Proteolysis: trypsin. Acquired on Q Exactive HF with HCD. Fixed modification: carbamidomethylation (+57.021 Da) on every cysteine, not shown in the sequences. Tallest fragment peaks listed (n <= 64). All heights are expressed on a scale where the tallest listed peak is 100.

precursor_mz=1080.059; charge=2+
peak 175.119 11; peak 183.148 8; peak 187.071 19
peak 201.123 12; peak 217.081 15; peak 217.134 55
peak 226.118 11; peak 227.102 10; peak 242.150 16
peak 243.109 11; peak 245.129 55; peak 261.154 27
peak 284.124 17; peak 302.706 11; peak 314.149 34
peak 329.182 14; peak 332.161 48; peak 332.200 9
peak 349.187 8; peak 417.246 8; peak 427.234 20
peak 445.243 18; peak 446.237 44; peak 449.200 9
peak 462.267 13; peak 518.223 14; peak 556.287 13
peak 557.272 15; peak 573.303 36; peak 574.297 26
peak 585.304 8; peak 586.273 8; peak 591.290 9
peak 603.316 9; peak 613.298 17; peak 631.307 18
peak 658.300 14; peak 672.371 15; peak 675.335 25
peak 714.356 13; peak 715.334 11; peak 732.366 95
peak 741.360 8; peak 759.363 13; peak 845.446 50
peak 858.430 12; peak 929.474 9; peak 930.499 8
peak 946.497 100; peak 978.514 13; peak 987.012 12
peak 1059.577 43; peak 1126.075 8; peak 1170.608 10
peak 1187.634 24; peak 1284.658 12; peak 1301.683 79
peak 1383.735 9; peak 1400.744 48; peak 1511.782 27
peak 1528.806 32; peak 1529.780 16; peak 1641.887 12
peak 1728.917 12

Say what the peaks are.
b2 187.07; internal SL 201.12; internal PF-CO 217.13; internal EP 227.10; internal LQ 242.15; internal NQ 243.11; internal PF 245.13; y2 261.15; b3 284.12; internal PFS-H2O 314.15; internal SLQ 329.18; internal PFS 332.16; internal PFSL 445.24; y4 446.24; b5 518.22; y5-NH3 557.27; internal PFSLQ 573.30; y5 574.30; a6 603.32; b6-H2O 613.30; b6 631.31; internal PFSLQV 672.37; y6 675.34; y7-H2O 714.36; y7-NH3 715.33; y7 732.37; b7-H2O 741.36; b7 759.36; y8 845.45; b8 858.43; y9-NH3 929.47; y9 946.50; y18-NH3++ 978.51; y18++ 987.01; y10 1059.58; y11-NH3 1170.61; y11 1187.63; y12-NH3 1284.66; y12 1301.68; y13-NH3 1383.74; y13 1400.74; y14-NH3 1511.78; y14 1528.81; y15 1641.89; y16 1728.92

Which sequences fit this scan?
- GEPFSLQVNQITLGTQGQNK (prob. 0.99)

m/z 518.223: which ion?
Peak m/z 518.223 -> b5: the first 5 residues (GEPFS), charge 1+.

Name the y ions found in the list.
y2, y4, y5, y6, y7, y8, y9, y10, y11, y12, y13, y14, y15, y16 and y18.